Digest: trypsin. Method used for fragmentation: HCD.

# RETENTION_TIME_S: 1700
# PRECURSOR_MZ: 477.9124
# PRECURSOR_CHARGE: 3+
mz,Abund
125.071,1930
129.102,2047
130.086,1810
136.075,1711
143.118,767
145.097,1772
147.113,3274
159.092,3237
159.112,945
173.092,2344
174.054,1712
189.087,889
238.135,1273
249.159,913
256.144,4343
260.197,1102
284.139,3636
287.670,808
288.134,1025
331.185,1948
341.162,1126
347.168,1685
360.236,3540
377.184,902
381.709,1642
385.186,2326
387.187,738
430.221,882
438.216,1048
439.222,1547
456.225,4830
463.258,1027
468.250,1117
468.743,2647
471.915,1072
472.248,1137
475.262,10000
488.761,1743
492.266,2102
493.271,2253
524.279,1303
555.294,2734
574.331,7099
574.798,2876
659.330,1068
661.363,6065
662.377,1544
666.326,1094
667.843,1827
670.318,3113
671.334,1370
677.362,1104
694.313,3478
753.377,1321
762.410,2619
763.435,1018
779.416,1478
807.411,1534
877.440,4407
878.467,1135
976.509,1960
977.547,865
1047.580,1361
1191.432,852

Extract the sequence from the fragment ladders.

Neutral mass 1430.715 Da (precursor m/z 477.9124, 3+).

Series: y; read from: C-terminus; start: water plus a proton (19.018):
y1 147.113: +128.095 = K
y3 360.236: +213.123 = a gap, perhaps G + R, or N + V
y4 475.262: +115.026 = D
y5 574.331: +99.069 = V
y6 661.363: +87.032 = S
y7 762.410: +101.047 = T
y8 877.440: +115.030 = D
y9 976.509: +99.069 = V
How far from the last y ion to MH+? 455.21 = residues left unassigned

In the b series, reading runs from the N-terminus and begins at a proton (1.007):
b2 284.139: +283.132 = a gap, perhaps P + W
b3 385.186: +101.047 = T
b4 456.225: +71.039 = A
b5 555.294: +99.069 = V
b6 670.318: +115.024 = D

Putting the steps together: <gap 283.132>TAVDTSVD<gap 213.123>K. This is not a full sequence.

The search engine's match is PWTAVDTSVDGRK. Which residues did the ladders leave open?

Gap 283.132 -> PW (283.132)
Gap 213.123 -> GR (213.123)
The whole peptide comes to 1430.715 Da, against 1430.715 measured.

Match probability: 0.99
Peaks accounted for:
m/z 129.102: y1-H2O+
m/z 130.086: y1-NH3+
m/z 145.097: int(TA-CO)
m/z 147.113: y1+
m/z 159.092: imm(W)
m/z 173.092: int(TA)
m/z 189.087: int(TS)
m/z 238.135: y4++
m/z 256.144: a2+
m/z 284.139: b2+
m/z 287.670: y5++
m/z 288.134: int(WT)
m/z 331.185: y6++
m/z 360.236: y3+
m/z 381.709: y7++
m/z 385.186: b3+
m/z 387.187: int(TAVD)
m/z 430.221: y8-H2O++
m/z 438.216: b4-H2O+
m/z 439.222: y8++
m/z 456.225: b4+
m/z 471.915: precursor-H2O+++
m/z 472.248: precursor-H2O+++ 13C
m/z 475.262: y4+
m/z 488.761: y9++
m/z 524.279: y10++
m/z 555.294: b5+
m/z 574.331: y5+
m/z 574.798: y11++
m/z 659.330: y12-NH3++
m/z 661.363: y6+
m/z 667.843: y12++
m/z 670.318: b6+
m/z 762.410: y7+
m/z 877.440: y8+
m/z 976.509: y9+